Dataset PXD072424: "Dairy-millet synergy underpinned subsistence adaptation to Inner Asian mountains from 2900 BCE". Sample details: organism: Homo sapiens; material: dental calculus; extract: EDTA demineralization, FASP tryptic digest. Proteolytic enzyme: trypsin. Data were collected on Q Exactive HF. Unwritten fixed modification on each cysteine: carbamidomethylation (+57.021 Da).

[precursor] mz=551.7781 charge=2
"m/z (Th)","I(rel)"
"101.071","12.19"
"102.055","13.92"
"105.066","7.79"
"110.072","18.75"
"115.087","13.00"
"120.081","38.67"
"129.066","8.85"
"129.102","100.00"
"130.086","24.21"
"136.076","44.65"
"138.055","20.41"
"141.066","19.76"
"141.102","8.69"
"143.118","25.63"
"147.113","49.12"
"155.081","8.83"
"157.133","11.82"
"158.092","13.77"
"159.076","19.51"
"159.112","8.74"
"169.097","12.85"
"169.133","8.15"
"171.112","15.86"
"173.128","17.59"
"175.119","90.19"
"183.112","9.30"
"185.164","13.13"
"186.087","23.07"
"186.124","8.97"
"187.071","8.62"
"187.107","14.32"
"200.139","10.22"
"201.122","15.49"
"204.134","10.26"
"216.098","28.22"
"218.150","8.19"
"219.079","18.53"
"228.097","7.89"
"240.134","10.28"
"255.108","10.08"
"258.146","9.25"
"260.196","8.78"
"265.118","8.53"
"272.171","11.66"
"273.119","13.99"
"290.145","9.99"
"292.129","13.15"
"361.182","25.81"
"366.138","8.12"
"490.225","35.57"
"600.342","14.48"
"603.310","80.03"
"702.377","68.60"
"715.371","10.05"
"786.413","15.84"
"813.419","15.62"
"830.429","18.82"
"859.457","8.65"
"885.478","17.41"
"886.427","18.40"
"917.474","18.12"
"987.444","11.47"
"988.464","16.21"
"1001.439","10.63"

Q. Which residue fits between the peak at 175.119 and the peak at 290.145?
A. Gap 115.026: aspartate (D), residue mass 115.027.

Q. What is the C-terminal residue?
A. Residue: arginine (R).

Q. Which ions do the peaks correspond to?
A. {"y1 +R": 175.119, "y2 +D": 290.145, "y3 +A": 361.182, "y4 +E": 490.225, "y5 +L": 603.310, "y6 +V": 702.377, "y7 +Q": 830.429, "y8 +S": 917.474, "b3 +GGA": 186.087, "b4 +S": 273.119, "b4-H2O": 255.108, "a3": 158.092, "int. GAS": 216.098, "immonium Q": 101.071, "immonium E": 102.055}

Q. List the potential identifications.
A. GGASQVLEADR (secure, 99%)

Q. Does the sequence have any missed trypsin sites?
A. It has none.

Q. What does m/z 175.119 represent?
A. m/z 175.119 = y1; the last residue (R), charge 1+.